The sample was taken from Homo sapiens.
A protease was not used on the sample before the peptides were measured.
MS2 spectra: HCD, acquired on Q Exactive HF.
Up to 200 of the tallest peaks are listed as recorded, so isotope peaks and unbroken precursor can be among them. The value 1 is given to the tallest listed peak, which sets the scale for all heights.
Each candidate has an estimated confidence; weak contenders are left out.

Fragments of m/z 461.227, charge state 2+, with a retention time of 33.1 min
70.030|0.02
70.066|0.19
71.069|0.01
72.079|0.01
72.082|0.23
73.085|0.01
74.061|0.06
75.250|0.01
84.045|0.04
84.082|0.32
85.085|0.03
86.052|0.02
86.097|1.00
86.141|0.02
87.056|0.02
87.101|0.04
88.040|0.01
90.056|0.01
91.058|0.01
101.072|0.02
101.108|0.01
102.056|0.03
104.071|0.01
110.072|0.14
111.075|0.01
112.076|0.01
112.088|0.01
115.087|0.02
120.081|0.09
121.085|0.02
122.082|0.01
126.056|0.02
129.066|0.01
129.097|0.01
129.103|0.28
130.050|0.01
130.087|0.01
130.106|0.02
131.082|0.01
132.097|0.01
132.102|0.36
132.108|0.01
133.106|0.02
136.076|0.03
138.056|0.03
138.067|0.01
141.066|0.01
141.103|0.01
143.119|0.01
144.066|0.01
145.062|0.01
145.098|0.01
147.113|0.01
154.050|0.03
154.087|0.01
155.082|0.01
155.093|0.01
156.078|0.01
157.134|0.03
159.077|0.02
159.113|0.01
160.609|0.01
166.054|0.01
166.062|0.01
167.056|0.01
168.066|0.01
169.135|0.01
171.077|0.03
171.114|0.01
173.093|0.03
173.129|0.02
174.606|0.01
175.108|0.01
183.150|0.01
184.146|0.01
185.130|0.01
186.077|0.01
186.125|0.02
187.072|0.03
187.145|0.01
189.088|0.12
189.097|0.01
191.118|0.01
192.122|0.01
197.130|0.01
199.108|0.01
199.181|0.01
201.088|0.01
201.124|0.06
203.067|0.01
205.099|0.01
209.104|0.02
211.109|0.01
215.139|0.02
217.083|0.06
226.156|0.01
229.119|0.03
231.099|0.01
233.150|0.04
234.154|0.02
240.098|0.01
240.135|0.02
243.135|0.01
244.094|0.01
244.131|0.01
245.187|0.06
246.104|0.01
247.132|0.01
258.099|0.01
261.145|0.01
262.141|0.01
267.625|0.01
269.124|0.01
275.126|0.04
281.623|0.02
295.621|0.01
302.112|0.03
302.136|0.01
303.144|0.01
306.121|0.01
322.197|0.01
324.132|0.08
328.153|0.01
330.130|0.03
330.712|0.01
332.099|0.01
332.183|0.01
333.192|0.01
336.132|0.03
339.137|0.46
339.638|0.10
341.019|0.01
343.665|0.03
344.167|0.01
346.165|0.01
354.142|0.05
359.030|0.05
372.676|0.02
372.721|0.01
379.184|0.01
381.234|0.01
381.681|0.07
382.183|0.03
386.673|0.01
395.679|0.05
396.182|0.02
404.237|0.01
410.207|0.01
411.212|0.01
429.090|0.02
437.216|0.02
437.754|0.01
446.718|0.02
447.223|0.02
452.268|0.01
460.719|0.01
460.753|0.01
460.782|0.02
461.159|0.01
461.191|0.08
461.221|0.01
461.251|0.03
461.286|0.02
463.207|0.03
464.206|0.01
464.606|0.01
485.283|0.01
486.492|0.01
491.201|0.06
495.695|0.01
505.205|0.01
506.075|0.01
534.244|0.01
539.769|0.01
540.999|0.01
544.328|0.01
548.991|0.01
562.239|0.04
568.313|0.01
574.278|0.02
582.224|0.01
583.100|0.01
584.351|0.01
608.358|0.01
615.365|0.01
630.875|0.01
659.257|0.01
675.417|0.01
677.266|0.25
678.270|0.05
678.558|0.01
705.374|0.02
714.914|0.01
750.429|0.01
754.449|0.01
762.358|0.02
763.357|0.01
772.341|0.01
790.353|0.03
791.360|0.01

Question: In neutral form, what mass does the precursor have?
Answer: 920.439 Da, calculated as (m/z − 1.00728) × 2.

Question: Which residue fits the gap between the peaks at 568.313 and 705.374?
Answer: The step is 137.061; histidine (H) has residue mass 137.059 and matches it.

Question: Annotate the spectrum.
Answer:
* 132.102 = y1
* 245.187 = y2
* 568.313 = y5
* 705.374 = y6
* 217.083 = b2
* 354.142 = b3
* 491.201 = b4
* 246.104 = b4 2+
* 562.239 = b5
* 281.623 = b5 2+
* 677.266 = b6
* 339.137 = b6 2+
* 790.353 = b7
* 395.679 = b7 2+
* 336.132 = b3-H2O
* 659.257 = b6-H2O
* 330.130 = b6-H2O 2+
* 772.341 = b7-H2O
* 386.673 = b7-H2O 2+
* 189.088 = a2
* 463.207 = a4
* 534.244 = a5
* 762.358 = a7
* 159.077 = internal-AD-CO
* 187.072 = internal-AD
* 201.124 = internal-DL-CO
* 209.104 = internal-HA
* 229.119 = internal-DL
* 247.132 = internal-HH-CO
* 275.126 = internal-HH
* 324.132 = internal-HAD
* 346.165 = internal-HHA
* 437.216 = internal-HADL
* 461.191 = internal-HHAD
* 84.045 = Imm-E-H2O
* 86.097 = Imm-L/I
* 88.040 = Imm-D
* 102.056 = Imm-E
* 110.072 = Imm-H
* 87.101 = Imm-L/I iso1
* 111.075 = Imm-H iso1
* 133.106 = y1 iso1
* 339.638 = b6 2+ iso1
* 396.182 = b7 2+ iso1
* 464.206 = a4 iso1
* 678.270 = b6 iso1
* 763.357 = a7 iso1
* 791.360 = b7 iso1

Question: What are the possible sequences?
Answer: SEHHADLL (prob. 99%)